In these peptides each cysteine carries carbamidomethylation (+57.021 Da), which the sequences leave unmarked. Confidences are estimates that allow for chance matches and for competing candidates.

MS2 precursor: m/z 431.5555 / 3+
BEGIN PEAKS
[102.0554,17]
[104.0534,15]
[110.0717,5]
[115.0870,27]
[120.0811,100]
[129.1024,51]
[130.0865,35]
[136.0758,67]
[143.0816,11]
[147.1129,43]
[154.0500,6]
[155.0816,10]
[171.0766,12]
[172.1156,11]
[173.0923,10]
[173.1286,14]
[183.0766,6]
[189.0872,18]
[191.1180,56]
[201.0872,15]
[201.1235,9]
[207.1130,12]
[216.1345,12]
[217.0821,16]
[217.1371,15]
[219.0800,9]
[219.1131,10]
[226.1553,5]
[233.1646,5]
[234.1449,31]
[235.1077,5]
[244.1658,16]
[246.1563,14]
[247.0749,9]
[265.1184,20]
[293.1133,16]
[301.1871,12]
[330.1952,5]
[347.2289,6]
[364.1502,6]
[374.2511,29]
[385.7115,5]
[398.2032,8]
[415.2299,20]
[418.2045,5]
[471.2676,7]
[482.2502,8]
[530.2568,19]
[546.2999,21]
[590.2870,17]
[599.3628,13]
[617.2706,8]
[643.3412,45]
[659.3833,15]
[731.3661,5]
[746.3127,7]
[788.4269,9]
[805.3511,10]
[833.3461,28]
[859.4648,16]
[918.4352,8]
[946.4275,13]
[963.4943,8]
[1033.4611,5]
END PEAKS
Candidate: ISEAERMELSK
Confidence in the match: secure, 99%
Runners-up: none
Monoisotopic mass: 1291.6442 Da
Mass error: +0.4 ppm
Intensity explained: 28%
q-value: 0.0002
Taxon: Mus musculus
Fragment annotation: 102.0554 is Imm-E; 104.0534 is Imm-M; 129.1024 is y1-H2O+; 130.0865 is y1-NH3+; 147.1129 is y1+; 173.1286 is a2+; 201.1235 is b2+; 216.1345 is y2-H2O+; 234.1449 is y2+; 347.2289 is y3+; 482.2502 is y8++; 530.2568 is b9++; 590.2870 is y10++; 918.4352 is a8+; 946.4275 is b8+; 963.4943 is y8+

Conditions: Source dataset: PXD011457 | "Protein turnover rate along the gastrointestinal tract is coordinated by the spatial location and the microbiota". The sample was sourced from Mus musculus. Experimental condition: fraction: SAX fraction pH 11. The protein sample was treated with trypsin for digestion. For these spectra the fragmentation method was HCD.